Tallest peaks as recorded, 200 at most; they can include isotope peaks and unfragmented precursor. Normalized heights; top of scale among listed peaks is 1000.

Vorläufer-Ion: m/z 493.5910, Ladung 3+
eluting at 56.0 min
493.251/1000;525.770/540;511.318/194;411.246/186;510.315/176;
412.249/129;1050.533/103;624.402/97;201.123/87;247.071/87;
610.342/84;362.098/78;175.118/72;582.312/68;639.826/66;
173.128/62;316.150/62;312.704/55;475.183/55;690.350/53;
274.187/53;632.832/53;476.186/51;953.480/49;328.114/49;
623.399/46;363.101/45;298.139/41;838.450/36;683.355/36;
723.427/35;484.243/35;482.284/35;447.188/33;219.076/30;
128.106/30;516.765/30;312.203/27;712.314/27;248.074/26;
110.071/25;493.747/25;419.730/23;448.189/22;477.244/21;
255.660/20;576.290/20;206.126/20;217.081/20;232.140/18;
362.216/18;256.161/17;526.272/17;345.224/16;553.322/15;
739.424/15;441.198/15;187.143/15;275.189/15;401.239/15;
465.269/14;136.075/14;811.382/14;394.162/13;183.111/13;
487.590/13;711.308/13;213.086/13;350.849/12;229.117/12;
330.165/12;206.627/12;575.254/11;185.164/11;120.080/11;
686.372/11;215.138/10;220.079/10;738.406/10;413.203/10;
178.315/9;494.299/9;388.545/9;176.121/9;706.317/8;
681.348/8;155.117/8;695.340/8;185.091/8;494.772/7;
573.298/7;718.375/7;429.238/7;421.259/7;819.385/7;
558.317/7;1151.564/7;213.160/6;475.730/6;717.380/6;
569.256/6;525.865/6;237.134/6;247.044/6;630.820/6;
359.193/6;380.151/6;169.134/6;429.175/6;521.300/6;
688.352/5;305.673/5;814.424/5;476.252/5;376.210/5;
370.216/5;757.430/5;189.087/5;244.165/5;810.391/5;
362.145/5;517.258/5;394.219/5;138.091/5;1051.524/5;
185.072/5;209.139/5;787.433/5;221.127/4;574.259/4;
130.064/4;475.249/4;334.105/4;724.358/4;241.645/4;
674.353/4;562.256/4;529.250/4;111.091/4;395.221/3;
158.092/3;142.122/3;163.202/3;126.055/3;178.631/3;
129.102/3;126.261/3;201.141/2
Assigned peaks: 110.071 -> imm H, 158.092 -> y1-NH3, 173.128 -> a2, 175.118 -> y1, 176.121 -> y1+i, 183.111 -> b2-H2O, 185.091 -> internal PD-CO, 189.087 -> internal TD-CO, 201.123 -> b2, 213.086 -> internal PD, 217.081 -> internal TD, 229.117 -> internal DL, 232.140 -> y2, 241.645 -> y4^2, 298.139 -> b3-H2O, 305.673 -> y6^2, 316.150 -> b3, 328.114 -> internal PDD, 330.165 -> internal TDL, 345.224 -> y3, 362.216 -> y7^2, 388.545 -> y11^3, 401.239 -> a4, 419.730 -> y8^2, 429.238 -> b4, 441.198 -> internal DLPD, 477.244 -> y9^2, 482.284 -> y4, 487.590 -> precursor-H2O^3, 516.765 -> y10-H2O^2, 517.258 -> y10-NH3^2, 525.770 -> y10^2, 526.272 -> y10^2+i, 553.322 -> y5, 569.256 -> internal PDDLGA, 582.312 -> y11^2, 610.342 -> y6, 630.820 -> y12-H2O^2, 639.826 -> y12^2, 681.348 -> y13-H2O^2, 690.350 -> y13^2, 723.427 -> y7, 838.450 -> y8, 953.480 -> y9, 1050.533 -> y10
Peptide: VTDLPDDLGAHLGR
Estimated confidence: confident
Modifications: none | Theoretical neutral mass: 1477.7525 Da | Error: -0.9 ppm | Share of listed intensity explained: 36% | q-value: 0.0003 | Neutral mass: 1477.751 Da

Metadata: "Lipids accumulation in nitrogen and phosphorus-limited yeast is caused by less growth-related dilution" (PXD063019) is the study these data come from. Species in the dataset: Yarrowia lipolytica and Rhodotorula toruloides. The sample: strain: IFO0880; material: cells; method: label-free data-dependent acquisition, Orbitrap Fusion Lumos. Protein cleavage by trypsin. The spectra were recorded with HCD fragmentation.